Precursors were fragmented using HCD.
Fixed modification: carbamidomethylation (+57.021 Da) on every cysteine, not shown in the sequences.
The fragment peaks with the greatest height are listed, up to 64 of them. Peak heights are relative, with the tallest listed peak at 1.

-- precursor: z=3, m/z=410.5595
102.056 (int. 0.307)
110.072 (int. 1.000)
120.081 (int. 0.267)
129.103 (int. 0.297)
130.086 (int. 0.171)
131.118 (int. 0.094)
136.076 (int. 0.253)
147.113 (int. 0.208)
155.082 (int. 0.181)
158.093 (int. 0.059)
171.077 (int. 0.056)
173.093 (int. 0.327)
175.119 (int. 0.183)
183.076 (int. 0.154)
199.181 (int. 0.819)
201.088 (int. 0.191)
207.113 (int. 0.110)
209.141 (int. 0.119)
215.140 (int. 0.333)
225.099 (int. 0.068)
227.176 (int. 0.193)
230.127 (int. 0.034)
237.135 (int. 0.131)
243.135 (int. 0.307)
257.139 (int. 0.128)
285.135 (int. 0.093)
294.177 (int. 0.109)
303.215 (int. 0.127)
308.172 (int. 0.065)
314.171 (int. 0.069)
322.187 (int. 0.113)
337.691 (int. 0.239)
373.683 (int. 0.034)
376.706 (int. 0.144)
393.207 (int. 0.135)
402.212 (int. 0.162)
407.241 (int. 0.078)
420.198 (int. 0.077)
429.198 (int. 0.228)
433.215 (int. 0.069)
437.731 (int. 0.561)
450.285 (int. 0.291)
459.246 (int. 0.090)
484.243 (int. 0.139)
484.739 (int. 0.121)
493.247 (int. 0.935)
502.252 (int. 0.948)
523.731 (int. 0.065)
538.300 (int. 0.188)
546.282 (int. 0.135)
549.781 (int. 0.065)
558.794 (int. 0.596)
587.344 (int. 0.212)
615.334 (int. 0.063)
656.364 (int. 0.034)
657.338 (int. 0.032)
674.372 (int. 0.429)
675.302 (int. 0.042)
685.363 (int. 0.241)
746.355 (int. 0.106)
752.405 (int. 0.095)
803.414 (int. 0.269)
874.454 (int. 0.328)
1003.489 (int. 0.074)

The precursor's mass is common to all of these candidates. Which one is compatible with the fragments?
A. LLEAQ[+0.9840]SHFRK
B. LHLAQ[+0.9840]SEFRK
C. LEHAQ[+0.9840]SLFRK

A
Totals of matched b and y ions: 15 for A, 4 for B and 5 for C.

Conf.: confident, 99%
Labelled peaks: 102.06 Imm-E, 110.07 Imm-H, 120.08 Imm-F, 129.10 y1-H2O, 130.09 y1-NH3, 147.11 y1, 173.09 int. EA-CO, 183.08 int. EA-H2O, 199.18 a2, 201.09 int. EA, 215.14 int. LE-CO, 225.10 int. SH, 227.18 b2, 243.14 int. LE, 257.14 int. HF-CO, 285.14 int. HF, 294.18 y4(2+), 303.22 y2, 314.17 int. LEA, 337.69 y5(2+), 393.21 y6-H2O(2+), 402.21 y6(2+), 437.73 y7(2+), 450.29 y3, 493.25 y8-H2O(2+), 502.25 y8(2+), 558.79 y9(2+), 587.34 y4, 615.33 p(2+), 656.36 y5-H2O, 674.37 y5, 803.41 y6, 874.45 y7, 1003.49 y8